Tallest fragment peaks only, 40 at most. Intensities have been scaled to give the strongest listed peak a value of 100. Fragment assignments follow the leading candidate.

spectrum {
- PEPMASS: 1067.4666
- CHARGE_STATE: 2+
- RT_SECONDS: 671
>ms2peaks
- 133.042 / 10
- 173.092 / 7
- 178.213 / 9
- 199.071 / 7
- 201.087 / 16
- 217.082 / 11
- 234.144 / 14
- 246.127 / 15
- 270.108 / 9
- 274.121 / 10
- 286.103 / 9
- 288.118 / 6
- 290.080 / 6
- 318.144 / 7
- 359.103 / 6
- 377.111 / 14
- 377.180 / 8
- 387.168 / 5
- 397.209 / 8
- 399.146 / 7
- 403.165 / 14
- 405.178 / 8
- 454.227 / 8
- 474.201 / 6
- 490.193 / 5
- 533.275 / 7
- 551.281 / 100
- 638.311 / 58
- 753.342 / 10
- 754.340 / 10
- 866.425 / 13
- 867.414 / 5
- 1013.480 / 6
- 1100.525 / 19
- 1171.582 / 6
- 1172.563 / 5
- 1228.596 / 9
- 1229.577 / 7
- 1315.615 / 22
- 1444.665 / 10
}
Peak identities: y2 = 234.144; y3 = 397.209; y4 = 454.227; y5 = 551.281; y6 = 638.311; y7 = 753.342; y8 = 866.425; y9 = 1013.480; y10 = 1100.525; y12 = 1228.596; y13 = 1315.615; y14 = 1444.665; b2 = 201.087; b3 = 288.118; y5-H2O = 533.275; b3-H2O = 270.108; b4-H2O = 399.146; a2 = 173.092; int. ES-H2O = 199.071; int. ES = 217.082; int. C[Carbamidomethyl]L-CO = 246.127; int. C[Carbamidomethyl]L = 274.121; int. EC[Carbamidomethyl] = 290.080; int. PGY = 318.144; int. SEC[Carbamidomethyl]-H2O = 359.103; int. SEC[Carbamidomethyl] = 377.111; int. EC[Carbamidomethyl]L = 403.165; int. SPGY = 405.178; int. SEC[Carbamidomethyl]L = 490.193; C(cam) immonium = 133.042
Peptide: AESEC[Carbamidomethyl]LESGASFLDSPGYSK, 0.99
Elemental formula: C90H136N22O36S
Share of listed intensity explained: 86%
Observed mass: 2132.919 Da
Residues the ladder does not order: A1-E2, E4-L6, G9-A10, S19-K20

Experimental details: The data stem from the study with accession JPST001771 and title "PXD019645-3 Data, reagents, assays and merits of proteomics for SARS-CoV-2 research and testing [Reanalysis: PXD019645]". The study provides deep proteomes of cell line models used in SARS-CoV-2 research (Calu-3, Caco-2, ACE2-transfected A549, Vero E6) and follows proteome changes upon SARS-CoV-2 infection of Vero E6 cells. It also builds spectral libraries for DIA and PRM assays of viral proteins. Experimental condition: material: cells. Digested with trypsin. The mass spectrometer used for acquisition was Orbitrap Fusion Lumos.